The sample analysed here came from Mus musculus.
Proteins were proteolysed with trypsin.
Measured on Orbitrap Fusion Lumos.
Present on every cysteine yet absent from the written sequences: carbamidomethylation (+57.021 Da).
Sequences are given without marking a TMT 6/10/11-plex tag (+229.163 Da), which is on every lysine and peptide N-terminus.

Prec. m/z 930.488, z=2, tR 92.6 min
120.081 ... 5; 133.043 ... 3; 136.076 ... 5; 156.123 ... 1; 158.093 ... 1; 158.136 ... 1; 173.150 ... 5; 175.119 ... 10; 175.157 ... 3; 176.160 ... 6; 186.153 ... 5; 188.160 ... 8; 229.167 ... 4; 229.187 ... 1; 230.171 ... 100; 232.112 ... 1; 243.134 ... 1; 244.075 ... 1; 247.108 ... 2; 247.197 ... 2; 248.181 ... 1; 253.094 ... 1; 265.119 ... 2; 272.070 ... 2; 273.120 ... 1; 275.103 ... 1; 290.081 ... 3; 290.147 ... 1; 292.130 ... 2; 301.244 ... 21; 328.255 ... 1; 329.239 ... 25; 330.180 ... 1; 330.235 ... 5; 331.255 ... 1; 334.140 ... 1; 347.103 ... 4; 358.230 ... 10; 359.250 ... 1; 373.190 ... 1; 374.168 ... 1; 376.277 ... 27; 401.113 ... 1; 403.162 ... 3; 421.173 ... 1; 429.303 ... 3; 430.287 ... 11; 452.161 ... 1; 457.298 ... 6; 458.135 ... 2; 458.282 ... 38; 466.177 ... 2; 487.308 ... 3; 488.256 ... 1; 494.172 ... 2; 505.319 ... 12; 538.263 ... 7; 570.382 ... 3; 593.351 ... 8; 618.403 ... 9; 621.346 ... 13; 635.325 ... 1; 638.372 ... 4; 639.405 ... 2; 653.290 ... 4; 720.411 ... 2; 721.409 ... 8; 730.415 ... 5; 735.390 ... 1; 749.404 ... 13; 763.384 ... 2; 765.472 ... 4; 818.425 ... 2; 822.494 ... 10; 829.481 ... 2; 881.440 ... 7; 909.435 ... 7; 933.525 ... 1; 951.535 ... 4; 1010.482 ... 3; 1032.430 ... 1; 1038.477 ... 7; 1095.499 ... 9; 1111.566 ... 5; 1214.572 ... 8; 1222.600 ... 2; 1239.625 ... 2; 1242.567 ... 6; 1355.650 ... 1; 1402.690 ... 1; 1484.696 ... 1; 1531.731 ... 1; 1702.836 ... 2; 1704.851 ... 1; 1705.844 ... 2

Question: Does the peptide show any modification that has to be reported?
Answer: Modifications to report: none.

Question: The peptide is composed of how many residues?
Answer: Peptide length = 11 residues.

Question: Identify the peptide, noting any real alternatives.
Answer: VEYQCEGFLEK [very strong, 99%]

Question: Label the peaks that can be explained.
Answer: 376.28 -> y(1) | 505.32 -> y(2) | 618.40 -> y(3) | 765.47 -> y(4) | 822.49 -> y(5) | 951.54 -> y(6) | 1111.57 -> y(7) | 1239.63 -> y(8) | 1402.69 -> y(9) | 1531.73 -> y(10) | 329.24 -> b(1) | 458.28 -> b(2) | 621.35 -> b(3) | 749.40 -> b(4) | 909.44 -> b(5) | 1038.48 -> b(6) | 1095.50 -> b(7) | 1242.57 -> b(8) | 1355.65 -> b(9) | 1484.70 -> b(10) | 359.25 -> y(1)-NH3 | 487.31 -> y(2)-H2O | 933.53 -> y(6)-H2O | 1222.60 -> y(8)-NH3 | 301.24 -> a(1) | 430.29 -> a(2) | 593.35 -> a(3) | 721.41 -> a(4) | 881.44 -> a(5) | 1010.48 -> a(6) | 1214.57 -> a(8) | 243.13 -> int. LE | 272.07 -> int. CE-H2O | 290.08 -> int. CE | 292.13 -> int. YQ | 334.14 -> int. EGF | 347.10 -> int. CEG | 403.16 -> int. EYQ-H2O | 421.17 -> int. EYQ | 452.16 -> int. YQC | 494.17 -> int. CEGF | 120.08 -> imm. F | 133.04 -> imm. C(cam) | 136.08 -> imm. Y | 230.17 -> tag ion